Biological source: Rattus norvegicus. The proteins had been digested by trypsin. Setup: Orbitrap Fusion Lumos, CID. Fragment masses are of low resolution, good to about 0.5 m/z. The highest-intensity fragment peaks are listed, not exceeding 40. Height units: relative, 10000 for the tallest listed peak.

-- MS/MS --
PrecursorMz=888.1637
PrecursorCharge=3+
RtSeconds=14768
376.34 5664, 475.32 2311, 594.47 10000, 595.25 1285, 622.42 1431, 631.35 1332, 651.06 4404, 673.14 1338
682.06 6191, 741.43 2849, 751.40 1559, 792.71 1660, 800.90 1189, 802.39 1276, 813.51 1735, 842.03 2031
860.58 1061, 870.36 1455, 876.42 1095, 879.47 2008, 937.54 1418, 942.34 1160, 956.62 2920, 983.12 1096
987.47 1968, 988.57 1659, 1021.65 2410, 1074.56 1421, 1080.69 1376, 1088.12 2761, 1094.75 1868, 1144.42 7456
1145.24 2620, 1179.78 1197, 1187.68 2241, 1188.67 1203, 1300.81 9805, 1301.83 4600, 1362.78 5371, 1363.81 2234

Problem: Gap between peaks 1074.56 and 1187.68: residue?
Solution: A difference of 113.12 is observed; it matches leucine or isoleucine (L/I), residue mass 113.08.

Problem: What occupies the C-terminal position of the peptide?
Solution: K, lysine.

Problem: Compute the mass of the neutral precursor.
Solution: That works out to 2661.469 Da: (m/z − 1.00728) × 3.

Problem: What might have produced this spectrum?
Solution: (+229.16)-QLQDVFNLLPDASLQEFVK(+229.16) [99%]

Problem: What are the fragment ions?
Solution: y1 = 376.34 | y2 = 475.32 | b8++ = 594.47 | y3 = 622.42 | b9++ = 651.06 | y10-H2O++ = 673.14 | y10++ = 682.06 | y4 = 751.40 | b12++ = 792.71 | b5 = 813.51 | y5 = 879.47 | b15++ = 956.62 | b7 = 1074.56 | b17++ = 1094.75 | b18++ = 1144.42 | b8 = 1187.68 | b8 M+1 = 1188.67 | b9 = 1300.81 | b9 M+1 = 1301.83 | y10 = 1362.78 | y10 M+1 = 1363.81

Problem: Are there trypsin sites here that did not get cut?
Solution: The peptide contains none.

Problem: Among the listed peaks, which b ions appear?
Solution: b5, b7, b8, b9, b12, b15, b17 and b18.

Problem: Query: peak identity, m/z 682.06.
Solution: What appears at m/z 682.06 is y10++, namely the last 10 residues (PDASLQEFVK), charge 2+.

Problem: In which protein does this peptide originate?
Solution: Proteasome 26S subunit, non-ATPase 7 (Psmd7, D4AEH3), residues 235 to 253.